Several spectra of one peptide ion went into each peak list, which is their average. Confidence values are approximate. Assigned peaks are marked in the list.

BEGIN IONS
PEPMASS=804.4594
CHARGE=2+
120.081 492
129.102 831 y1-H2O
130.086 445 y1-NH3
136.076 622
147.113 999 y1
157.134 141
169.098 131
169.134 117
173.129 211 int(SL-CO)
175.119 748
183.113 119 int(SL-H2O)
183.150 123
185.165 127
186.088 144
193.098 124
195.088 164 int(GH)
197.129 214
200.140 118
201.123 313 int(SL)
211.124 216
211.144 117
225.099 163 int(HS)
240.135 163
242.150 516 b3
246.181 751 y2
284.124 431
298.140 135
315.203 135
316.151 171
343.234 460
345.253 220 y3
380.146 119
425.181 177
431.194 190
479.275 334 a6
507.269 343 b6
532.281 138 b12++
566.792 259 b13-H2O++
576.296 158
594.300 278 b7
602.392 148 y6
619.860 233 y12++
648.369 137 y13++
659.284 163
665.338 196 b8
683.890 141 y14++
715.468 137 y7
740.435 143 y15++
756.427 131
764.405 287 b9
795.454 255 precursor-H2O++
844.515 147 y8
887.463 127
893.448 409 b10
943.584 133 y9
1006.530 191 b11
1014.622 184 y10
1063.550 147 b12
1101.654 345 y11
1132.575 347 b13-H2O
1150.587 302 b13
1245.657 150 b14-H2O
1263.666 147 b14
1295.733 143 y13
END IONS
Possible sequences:
1. GALAGHSAVELGSLVVK	0.99
Elemental formula: C71H122N20O22; Intensity explained: 63%; Species: Escherichia coli

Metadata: This one is from Escherichia coli. Peptide fragmentation: HCD.